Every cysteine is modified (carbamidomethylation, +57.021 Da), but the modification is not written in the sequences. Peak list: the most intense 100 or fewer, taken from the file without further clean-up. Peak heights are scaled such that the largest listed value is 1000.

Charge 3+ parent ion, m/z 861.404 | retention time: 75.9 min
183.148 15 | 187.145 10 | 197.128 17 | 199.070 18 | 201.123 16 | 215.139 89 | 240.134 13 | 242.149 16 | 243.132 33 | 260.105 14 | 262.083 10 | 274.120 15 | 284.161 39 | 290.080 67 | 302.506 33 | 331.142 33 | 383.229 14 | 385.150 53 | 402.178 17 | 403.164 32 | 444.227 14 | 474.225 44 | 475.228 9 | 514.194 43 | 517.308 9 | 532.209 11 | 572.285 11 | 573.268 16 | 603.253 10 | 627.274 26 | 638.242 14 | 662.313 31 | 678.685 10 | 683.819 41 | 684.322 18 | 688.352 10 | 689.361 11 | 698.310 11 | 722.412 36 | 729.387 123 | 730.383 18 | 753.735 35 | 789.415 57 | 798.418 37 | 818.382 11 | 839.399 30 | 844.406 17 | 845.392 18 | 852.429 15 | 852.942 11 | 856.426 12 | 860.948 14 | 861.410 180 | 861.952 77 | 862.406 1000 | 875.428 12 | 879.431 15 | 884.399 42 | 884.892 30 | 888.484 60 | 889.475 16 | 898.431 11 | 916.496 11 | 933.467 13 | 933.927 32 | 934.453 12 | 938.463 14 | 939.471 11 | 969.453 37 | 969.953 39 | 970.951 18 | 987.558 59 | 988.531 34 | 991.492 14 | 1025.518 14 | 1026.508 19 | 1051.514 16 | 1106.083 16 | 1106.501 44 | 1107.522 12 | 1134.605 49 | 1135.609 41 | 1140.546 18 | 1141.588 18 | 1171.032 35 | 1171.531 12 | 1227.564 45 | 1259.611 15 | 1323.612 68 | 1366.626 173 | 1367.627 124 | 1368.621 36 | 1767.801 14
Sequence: EICEIAVCLQPYDFDPNEKNK, firm
Elemental formula: C112H172N28O38S2
Calculated monoisotopic mass: 2581.1829 Da
Explained intensity: 30%
Cleavages seen: 12 of 20
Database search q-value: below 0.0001
Protein: MSP domain-containing protein (100114006, A0A7M7G1Q1)
Order not shown by the fragments: C8-Q10, P11-Y12, P16-K21
Peaks accounted for: [(215.139, "a2"), (243.132, "b2"), (331.142, "internal AVC"), (385.150, "b3-H2O"), (402.178, "internal CLQ"), (403.164, "b3"), (444.227, "internal IAVC"), (514.194, "b4-H2O"), (532.209, "b4"), (627.274, "b5-H2O"), (638.242, "internal PYDFD"), (683.819, "y11²⁺"), (684.322, "y11²⁺ M+1"), (698.310, "b6-H2O"), (729.387, "y6"), (818.382, "y20³⁺"), (844.406, "y7"), (884.399, "y14²⁺"), (933.927, "y15²⁺"), (969.453, "y16²⁺"), (969.953, "y16²⁺ M+1"), (991.492, "y8"), (1106.501, "y9"), (1366.626, "y11"), (1367.627, "y11 M+1"), (1368.621, "y11 M+2"), (1767.801, "y14")]

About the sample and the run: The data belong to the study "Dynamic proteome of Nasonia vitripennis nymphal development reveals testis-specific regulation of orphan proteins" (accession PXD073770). The origin of the sample is Nasonia vitripennis. Peptides were generated by digestion with trypsin. Note that the instrument was Q Exactive HF.